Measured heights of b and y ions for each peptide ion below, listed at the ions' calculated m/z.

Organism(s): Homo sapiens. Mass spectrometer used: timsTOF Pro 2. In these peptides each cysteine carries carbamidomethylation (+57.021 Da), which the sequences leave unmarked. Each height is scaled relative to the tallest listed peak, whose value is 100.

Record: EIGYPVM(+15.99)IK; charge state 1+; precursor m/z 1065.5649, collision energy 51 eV
407.232	33	y3
463.219	92	b4
603.353	74	y5
766.417	72	y6
806.375	100	b7
823.438	43	y7
919.459	61	b8

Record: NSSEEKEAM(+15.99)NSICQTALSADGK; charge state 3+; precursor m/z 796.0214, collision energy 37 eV
319.161	57	y3
390.198	51	y4
418.157	72	b4
445.733	44	y9^2
477.230	46	y5
511.708	43	b9^2
525.748	9	y10^2
547.199	49	b5
568.730	53	b10^2
590.314	41	y6
612.246	53	b11^2
661.352	61	y7
668.788	44	b12^2
675.294	30	b6
756.345	34	y14^2
762.399	100	y8
804.337	58	b7
812.833	28	b14^2
863.356	50	b15^2
875.374	17	b8
890.458	58	y9
984.954	51	y18^2
1022.410	38	b9
1050.488	72	y10
1092.991	42	y20^2
1136.452	31	b10
1136.507	21	y21^2
1163.573	49	y11
1250.604	32	y12

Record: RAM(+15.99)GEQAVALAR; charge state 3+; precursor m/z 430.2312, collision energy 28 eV
246.156	25	y2
359.240	29	y3
375.181	26	b3
430.277	88	y4
432.202	21	b4
457.756	66	y9^2
522.269	29	b10^2
529.346	100	y5
561.245	68	b5
600.383	24	y6
689.304	36	b6
760.341	17	b7
859.409	24	b8

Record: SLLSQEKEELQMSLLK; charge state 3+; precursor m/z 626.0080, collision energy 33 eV
314.207	43	b3
373.281	65	y3
401.239	39	b4
458.243	77	b8^2
460.313	54	y4
522.764	58	b9^2
591.353	44	y5
609.842	45	y10^2
674.363	87	y11^2
719.412	67	y6
738.392	88	y12^2
781.908	100	y13^2
832.496	56	y7
838.450	92	y14^2
915.478	45	b8
961.539	43	y8
1044.521	38	b9
1090.581	61	y9
1157.605	33	b10
1218.676	48	y10

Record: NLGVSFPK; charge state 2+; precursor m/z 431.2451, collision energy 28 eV
244.166	55	y2
285.156	22	b3
478.266	64	y4
577.334	38	y5
634.356	100	y6
747.440	45	y7

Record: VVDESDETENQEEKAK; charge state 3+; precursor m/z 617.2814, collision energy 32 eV
604.330	60	y5
704.315	70	y12^2
732.389	37	y6
768.837	100	y13^2
774.315	53	b7
826.350	86	y14^2
846.432	40	y7
875.884	72	y15^2
975.474	20	y8

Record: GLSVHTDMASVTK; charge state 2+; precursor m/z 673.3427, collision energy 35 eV
248.160	91	y2
258.145	31	b3
347.229	52	y3
357.213	42	b4
434.261	41	y4
494.272	42	b5
505.298	34	y5
595.320	29	b6
636.339	34	y6
710.347	54	b7
751.365	23	y7
841.387	21	b8
852.413	100	y8
912.424	27	b9
989.472	52	y9
999.456	42	b10
1088.541	14	y10
1098.525	39	b11
1175.573	16	y11
1199.573	21	b12

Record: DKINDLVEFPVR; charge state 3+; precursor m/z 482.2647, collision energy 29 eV
357.213	80	b3
371.240	64	y3
464.243	52	b8^2
471.256	44	b4
518.309	100	y4
586.283	74	b5
586.303	79	b10^2
647.351	64	y5
699.367	70	b6
746.420	66	y6
798.436	48	b7
927.478	41	b8

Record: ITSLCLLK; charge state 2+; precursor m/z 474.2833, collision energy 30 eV
260.197	29	y2
533.312	23	y4
575.286	27	b5
646.396	17	y5
688.370	20	b6
733.428	100	y6
834.475	54	y7

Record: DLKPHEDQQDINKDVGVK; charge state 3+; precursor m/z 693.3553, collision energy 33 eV
303.203	78	y3
357.213	54	b3
402.271	67	y4
418.201	68	b7^2
436.764	53	y8^2
454.266	43	b4
517.298	55	y5
546.259	90	b9^2
558.306	53	y10^2
591.325	38	b5
603.773	37	b10^2
622.336	39	y11^2
645.393	51	y6
660.315	49	b11^2
720.367	39	b6
759.436	36	y7
812.900	41	y14^2
835.394	47	b7
861.426	100	y15^2
872.520	28	y8
916.942	73	b16^2
966.477	29	b17^2
987.547	33	y9
1206.539	31	b10
1358.691	29	y12

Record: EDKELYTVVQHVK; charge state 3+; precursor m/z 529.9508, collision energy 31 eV
305.687	49	y5^2
355.221	30	y6^2
373.172	41	b3
383.240	48	y3
405.745	37	y7^2
502.214	22	b4
511.299	44	y4
539.277	13	b9^2
608.340	17	y10^2
610.367	100	y5
615.298	62	b5
671.836	26	b11^2
672.388	22	y11^2
709.436	56	y6
778.362	18	b6
810.483	30	y7
879.409	33	b7
973.547	17	y8
978.478	19	b8
1086.631	23	y9
1205.605	6	b10

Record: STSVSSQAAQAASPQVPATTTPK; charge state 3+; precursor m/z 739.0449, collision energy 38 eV
276.119	53	b3
345.213	50	y3
375.187	45	b4
446.261	43	y4
462.219	46	b5
520.293	100	y10^2
563.809	41	y11^2
599.327	45	y12^2
618.346	48	y6
634.846	4	y13^2
677.310	34	b7
715.398	52	y7
748.347	34	b8
814.467	28	y8
819.384	26	b9
877.458	30	y18^2
942.525	25	y9
947.443	54	b10
1018.480	26	b11
1039.578	34	y10
1089.517	28	b12
1126.610	28	y11
1176.549	36	b13
1197.647	25	y12

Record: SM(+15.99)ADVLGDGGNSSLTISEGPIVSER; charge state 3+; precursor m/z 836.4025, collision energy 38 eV
304.162	100	y2
391.194	43	y3
421.139	29	b4
490.262	32	y4
520.207	70	b5
594.317	5	y11^2
603.346	16	y5
633.291	43	b6
700.399	91	y6
757.420	39	y7
805.340	40	b8
886.463	26	y8
937.958	39	y19^2
973.495	72	y9
1033.426	26	b11
1086.579	19	y10
1187.627	46	y11
1207.490	45	b13
1320.574	41	b14